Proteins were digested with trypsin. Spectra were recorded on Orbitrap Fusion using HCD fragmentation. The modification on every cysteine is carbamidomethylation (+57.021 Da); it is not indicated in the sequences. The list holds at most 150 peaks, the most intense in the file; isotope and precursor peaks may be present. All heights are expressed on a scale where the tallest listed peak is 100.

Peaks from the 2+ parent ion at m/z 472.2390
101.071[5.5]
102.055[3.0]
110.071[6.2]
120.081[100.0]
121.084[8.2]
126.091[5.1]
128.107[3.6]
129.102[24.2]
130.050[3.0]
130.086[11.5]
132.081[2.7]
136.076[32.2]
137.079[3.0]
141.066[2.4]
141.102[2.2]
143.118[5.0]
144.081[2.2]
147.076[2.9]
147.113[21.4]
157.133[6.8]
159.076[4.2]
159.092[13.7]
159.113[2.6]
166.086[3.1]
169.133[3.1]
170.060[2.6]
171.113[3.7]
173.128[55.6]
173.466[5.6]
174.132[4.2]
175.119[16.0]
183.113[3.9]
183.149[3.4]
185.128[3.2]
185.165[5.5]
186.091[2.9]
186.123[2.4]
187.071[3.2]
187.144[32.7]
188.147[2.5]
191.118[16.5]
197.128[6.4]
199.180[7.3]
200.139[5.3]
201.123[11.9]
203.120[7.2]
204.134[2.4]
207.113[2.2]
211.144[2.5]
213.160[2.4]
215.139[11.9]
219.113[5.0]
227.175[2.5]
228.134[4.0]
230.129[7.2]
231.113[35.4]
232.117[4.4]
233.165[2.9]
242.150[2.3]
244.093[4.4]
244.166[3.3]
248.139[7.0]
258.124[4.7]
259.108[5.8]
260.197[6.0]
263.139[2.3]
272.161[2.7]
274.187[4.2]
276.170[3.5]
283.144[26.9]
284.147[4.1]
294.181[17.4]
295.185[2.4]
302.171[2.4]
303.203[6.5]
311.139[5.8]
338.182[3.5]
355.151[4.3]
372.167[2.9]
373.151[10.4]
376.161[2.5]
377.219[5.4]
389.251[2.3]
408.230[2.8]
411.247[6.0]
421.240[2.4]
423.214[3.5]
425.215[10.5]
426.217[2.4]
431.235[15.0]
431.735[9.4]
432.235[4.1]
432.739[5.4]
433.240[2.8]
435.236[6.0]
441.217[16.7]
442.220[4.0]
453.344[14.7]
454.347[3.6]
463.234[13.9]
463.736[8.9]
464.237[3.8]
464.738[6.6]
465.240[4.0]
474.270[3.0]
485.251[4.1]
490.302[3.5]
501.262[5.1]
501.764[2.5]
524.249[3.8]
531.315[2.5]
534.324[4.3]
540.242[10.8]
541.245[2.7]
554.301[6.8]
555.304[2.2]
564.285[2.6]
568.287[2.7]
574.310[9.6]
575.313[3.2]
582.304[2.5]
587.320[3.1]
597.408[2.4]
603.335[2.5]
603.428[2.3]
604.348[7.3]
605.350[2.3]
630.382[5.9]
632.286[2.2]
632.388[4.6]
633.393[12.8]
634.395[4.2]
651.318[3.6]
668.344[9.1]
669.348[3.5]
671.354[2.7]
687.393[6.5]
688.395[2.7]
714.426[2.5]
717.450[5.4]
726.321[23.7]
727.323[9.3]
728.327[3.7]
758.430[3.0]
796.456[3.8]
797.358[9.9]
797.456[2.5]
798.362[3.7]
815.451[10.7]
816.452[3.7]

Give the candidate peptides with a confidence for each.
QFNLM[Oxidation]FK
Confidence: 99%

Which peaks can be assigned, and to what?
101.07 a1, 120.08 imm. F, 121.08 imm. F isotope, 129.10 y1-H2O, 130.09 y1-NH3, 147.11 y1, 248.14 a2, 258.12 b2-H2O, 259.11 b2-NH3, 276.17 y2-H2O, 294.18 y2, 295.19 y2 isotope, 372.17 b3-H2O, 373.15 b3-NH3, 377.22 y3-CH4SO, 441.22 y3, 442.22 y3 isotope, 463.23 precursor-H2O²⁺, 463.74 precursor-H2O²⁺ isotope, 464.24 precursor-H2O²⁺ 2nd isotope, 485.25 b4-H2O, 490.30 y4-CH4SO, 554.30 y4, 555.30 y4 isotope, 604.35 y5-CH4SO, 605.35 y5-CH4SO isotope, 632.29 b5-H2O, 651.32 y5-NH3, 668.34 y5, 669.35 y5 isotope, 797.36 b6, 798.36 b6 isotope

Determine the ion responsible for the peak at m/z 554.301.
For m/z 554.301, the assignment is y4: the last 4 residues (LMFK), charge 1+.

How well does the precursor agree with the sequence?
Expected m/z 472.2389; deviation +0.1 ppm.

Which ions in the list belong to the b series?
b6.

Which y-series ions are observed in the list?
y1, y2, y3, y4 and y5.